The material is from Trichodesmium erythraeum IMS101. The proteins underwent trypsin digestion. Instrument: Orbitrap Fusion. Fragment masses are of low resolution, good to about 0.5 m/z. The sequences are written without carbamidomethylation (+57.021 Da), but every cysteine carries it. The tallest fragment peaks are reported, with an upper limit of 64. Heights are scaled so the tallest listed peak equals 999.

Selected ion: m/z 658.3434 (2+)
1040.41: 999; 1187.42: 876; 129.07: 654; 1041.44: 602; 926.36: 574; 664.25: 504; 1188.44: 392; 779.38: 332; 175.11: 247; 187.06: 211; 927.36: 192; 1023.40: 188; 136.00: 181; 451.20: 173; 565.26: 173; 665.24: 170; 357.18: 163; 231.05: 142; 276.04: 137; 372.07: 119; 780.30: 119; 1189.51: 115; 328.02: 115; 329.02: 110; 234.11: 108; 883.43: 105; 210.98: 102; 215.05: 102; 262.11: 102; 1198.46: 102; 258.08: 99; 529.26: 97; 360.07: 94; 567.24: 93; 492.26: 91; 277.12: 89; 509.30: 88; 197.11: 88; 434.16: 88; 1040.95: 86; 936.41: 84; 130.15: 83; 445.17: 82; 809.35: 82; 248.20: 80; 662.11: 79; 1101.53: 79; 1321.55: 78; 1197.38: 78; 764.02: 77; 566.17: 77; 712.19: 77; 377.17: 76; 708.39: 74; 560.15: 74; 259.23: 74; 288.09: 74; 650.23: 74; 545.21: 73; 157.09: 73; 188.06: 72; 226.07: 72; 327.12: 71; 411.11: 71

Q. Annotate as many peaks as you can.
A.
- y1 +R, 175.11
- y2 +L, 288.09
- y3 +Y, 451.20
- y4 +N, 565.26
- y5 +V, 664.25
- y6 +D, 779.38
- y7 +F, 926.36
- y8 +N, 1040.41
- y9 +F, 1187.42
- b2 +KF, 276.04
- y1-H2O, 157.09
- y3-NH3, 434.16
- y8-NH3, 1023.40
- b2-H2O, 258.08
- b3-H2O, 372.07
- a2, 248.20
- Y immonium, 136.00
- y4 13C, 566.17
- y5 13C, 665.24
- y6 13C, 780.30
- y7 13C, 927.36
- y9 13C, 1188.44

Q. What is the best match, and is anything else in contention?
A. KFNFDVNYLR (0.99)

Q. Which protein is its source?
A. NUDIX hydrolase (Tery_1124, Q116T8), residues 32 to 41.

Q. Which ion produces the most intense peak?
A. m/z 1040.41 is labelled y8, which refers to the last 8 residues (NFDVNYLR), charge 1+.